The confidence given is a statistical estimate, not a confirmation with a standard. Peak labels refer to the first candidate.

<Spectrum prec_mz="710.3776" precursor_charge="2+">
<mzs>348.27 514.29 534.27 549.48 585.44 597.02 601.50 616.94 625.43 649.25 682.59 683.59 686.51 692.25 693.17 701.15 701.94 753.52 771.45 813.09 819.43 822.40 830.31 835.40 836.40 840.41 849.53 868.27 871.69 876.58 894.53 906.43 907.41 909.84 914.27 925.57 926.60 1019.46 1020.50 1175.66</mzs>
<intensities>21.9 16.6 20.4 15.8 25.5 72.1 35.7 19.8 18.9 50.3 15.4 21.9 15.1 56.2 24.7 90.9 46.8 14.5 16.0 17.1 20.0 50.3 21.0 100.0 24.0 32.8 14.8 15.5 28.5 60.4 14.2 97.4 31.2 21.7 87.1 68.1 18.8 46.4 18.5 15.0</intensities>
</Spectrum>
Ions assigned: y3 = 348.27 | b5 = 514.29 | y5 = 534.27 | b6 = 585.44 | y6 = 649.25 | precursor-H2O^2 = 701.15 | b7-H2O = 753.52 | b7 = 771.45 | y7 = 835.40 | y7 M+1 = 836.40 | y8 = 906.43 | y8 M+1 = 907.41 | y9 = 1019.46 | y9 M+1 = 1020.50
Leading candidate: LSSLLAWDSVSNK
Probability: 0.99
Modifications: none; Formula: C63H102N16O21; Share of listed intensity explained: 41%; Cleavages seen: 6 of 12; Neutral mass: 1418.741 Da; Residues whose order the peaks leave open: L1-L4, S9-V10, S11-K13

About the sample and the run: The study covers Bathymodiolus thermophilus and Bathymodiolus azoricus. Sample details: material: gill tissue. Peptides were generated by digestion with trypsin. Fragments were measured at unit resolution, so match them within 0.5 m/z.